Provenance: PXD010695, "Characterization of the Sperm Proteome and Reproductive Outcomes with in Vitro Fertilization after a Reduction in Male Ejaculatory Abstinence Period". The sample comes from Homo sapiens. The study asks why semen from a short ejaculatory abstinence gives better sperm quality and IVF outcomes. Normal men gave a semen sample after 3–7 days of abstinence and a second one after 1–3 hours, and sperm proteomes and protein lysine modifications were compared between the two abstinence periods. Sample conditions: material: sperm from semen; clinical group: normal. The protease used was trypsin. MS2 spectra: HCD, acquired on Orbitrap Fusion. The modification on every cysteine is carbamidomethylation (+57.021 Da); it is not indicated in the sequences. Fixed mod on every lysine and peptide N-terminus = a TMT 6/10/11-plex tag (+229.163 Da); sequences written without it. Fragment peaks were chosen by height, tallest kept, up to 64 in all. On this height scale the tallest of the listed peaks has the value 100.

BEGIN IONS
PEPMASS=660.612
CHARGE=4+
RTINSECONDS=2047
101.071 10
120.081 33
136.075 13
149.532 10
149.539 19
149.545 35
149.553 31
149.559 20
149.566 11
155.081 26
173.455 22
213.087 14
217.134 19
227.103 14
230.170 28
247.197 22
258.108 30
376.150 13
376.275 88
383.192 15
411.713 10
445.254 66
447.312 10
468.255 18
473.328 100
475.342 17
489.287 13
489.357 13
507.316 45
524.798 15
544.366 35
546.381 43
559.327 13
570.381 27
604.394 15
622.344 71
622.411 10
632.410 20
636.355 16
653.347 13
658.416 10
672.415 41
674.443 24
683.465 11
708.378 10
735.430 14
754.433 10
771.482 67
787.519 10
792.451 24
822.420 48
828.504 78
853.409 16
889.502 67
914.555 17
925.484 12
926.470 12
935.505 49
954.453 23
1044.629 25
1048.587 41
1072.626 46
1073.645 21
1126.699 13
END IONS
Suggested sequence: ASTFCGTPDYIAPEILQGLK
Match probability: 99%
Modifications: only the fixed ones
Elemental formula: C114[13C]8H193N25[15N]2O35S
Calculated mass: 2638.4082 Da
Share of listed intensity explained: 20%
Backbone bonds with an ion: 10 of 19
Source protein: Protein kinase C delta type (PRKCD, Q05655)
Protein's organism: Homo sapiens
Fragment assignments:
m/z 376.275: y1
m/z 489.357: y2
m/z 546.381: y3
m/z 674.443: y4
m/z 787.519: y5
m/z 1126.699: y8
m/z 489.287: b3
m/z 636.355: b4
m/z 853.409: b6
m/z 954.453: b7
m/z 101.071: imm(Q)
m/z 120.081: imm(F)
m/z 136.075: imm(Y)
m/z 230.170: cleaved tag